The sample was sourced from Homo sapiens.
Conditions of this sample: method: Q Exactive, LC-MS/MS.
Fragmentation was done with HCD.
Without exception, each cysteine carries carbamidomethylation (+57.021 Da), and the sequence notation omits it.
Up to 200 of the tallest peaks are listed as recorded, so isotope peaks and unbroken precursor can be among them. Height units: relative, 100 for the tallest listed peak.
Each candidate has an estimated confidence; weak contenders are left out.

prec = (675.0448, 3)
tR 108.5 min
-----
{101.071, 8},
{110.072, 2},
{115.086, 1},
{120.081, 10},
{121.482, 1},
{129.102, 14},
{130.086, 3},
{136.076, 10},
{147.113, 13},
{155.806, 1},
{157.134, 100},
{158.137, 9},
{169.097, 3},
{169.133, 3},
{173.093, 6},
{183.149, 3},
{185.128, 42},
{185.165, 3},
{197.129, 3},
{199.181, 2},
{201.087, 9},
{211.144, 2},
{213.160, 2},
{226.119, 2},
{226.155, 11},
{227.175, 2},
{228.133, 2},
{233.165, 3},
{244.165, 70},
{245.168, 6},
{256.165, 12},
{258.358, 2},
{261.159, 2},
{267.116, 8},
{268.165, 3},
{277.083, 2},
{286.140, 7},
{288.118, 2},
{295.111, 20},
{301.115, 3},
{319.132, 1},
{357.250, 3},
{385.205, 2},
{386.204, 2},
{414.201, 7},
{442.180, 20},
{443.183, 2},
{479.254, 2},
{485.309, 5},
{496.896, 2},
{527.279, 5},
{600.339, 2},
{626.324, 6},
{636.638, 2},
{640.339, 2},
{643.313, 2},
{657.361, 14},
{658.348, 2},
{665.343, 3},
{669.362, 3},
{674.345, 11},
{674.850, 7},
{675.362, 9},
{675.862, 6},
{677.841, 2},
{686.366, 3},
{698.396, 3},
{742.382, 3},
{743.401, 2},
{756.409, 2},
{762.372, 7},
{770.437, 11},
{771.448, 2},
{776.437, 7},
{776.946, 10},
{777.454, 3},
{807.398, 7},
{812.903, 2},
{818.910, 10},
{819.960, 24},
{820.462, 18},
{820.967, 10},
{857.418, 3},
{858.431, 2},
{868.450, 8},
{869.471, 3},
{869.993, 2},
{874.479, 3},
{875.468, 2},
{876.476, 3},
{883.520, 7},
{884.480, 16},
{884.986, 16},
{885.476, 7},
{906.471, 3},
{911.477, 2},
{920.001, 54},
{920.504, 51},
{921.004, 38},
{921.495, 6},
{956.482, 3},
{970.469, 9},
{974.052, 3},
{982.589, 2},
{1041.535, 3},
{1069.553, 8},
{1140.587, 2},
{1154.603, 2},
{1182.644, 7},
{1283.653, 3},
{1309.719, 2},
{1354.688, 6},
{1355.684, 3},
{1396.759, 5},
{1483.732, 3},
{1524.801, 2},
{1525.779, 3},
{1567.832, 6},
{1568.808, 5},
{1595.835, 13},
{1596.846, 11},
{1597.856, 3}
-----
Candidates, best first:
1. AIAESGVERQVLLGDQIPK (99%)
Chemical formula: C88H151N25O29
Calculated mass: 2022.1110 Da
Error: +0.8 ppm
Intensity explained: 66%
Cleavages seen: 14 of 18
Source protein: Proteasome subunit beta type-6 (PSMB6, P28072)
Position in protein: 212-230
Protein's organism: Homo sapiens
Precursor neutral mass: 2022.113 Da
Ions assigned:
157.134 a2
244.165 y2
920.001 y17++
920.504 y17++ M+1
185.128 b2
921.004 y17++ M+2
819.960 y15++
820.462 y15++ M+1
884.480 y16++
884.986 y16++ M+1
129.102 y1-H2O
657.361 y6
147.113 y1
256.165 b3
226.155 y2-H2O
770.437 y7
820.967 y15++ M+2
776.946 y14++ M+1
158.137 a2 M+1
201.087 internal-AE
101.071 Q immonium
414.201 internal-LGDQ
286.140 internal-GVE
776.437 y14++
883.520 y8
173.093 internal-AE-CO
245.168 y2 M+1
485.309 y4
130.086 y1-NH3
183.149 internal-IP-CO
1041.535 b10
301.115 internal-GDQ
669.362 prec-NH3+++
698.396 y12++
357.250 y3
777.454 y14++ M+2
185.165 internal-VL-CO
385.205 b4
771.448 y7 M+1
911.477 y17-NH3++
1140.587 b11
875.468 y16-H2O++
982.589 y9
600.339 y5
199.181 internal-LL-CO
288.118 internal-AES
640.339 y6-NH3
213.160 internal-VL
211.144 internal-IP
227.175 internal-LL
228.133 internal-QV